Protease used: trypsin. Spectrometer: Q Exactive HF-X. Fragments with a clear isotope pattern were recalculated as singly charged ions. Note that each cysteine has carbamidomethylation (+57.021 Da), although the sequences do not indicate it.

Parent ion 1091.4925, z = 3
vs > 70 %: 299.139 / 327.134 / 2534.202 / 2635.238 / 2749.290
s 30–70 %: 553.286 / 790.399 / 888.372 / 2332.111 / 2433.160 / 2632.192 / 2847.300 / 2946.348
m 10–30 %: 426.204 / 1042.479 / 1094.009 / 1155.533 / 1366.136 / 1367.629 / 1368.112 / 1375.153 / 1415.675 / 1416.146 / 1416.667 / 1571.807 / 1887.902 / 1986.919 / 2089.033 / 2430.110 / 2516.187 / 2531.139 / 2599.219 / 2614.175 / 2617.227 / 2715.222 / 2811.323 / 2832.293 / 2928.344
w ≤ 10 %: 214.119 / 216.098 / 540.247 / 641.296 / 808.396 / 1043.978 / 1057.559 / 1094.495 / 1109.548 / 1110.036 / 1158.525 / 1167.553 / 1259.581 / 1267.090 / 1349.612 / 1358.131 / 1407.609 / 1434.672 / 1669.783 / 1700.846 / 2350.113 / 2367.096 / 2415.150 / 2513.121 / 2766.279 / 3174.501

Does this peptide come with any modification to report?
Yes, record phosphorylation on S24.

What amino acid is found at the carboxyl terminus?
R (arginine).

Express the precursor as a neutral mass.
By the relation M = (m/z − 1.00728) × 3, M is 3271.456 Da.

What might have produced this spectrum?
YYVNTTTNETTWERPSSSPGIPAS[Phospho]PGSHR
Chance of being right: 99%

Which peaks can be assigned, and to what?
2749.290: y(26)-H3PO4; 2534.202: y(24)-H3PO4; 299.139: a(2); 327.134: b(2); 2635.238: y(25)-H3PO4; 553.286: y(5); 888.372: y(8); 2847.300: y(26); 790.399: y(8)-H3PO4; 2433.160: y(23)-H3PO4; 2946.348: y(27); 2632.192: y(24); 2332.111: y(22)-H3PO4; 1375.153: y(26)-H3PO4++; 2089.033: y(20)-H3PO4; 2531.139: y(23); 2430.110: y(22); 1155.533: y(11); 2928.344: y(27)-H2O; 426.204: b(3); 1094.009: y(20)++; 2715.222: y(25)-H2O; 2614.175: y(24)-H2O; 1571.807: y(16)-H3PO4; 2367.096: b(21)-H2O; 1700.846: y(17)-H3PO4; 1669.783: y(16); 1109.548: y(21)-H3PO4++; 1158.525: y(21)++; 1057.559: y(11)-H3PO4; 2513.121: y(23)-H2O; 540.247: b(4); 214.119: int VN; 1358.131: y(25)-H2O++; 216.098: int NT; 641.296: b(5)

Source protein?
Growth arrest-specific protein 7 (GAS7, O60861), residues 94 to 122.

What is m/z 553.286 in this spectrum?
The peak at m/z 553.286 is y(5): the last 5 residues (PGSHR), charge 1+.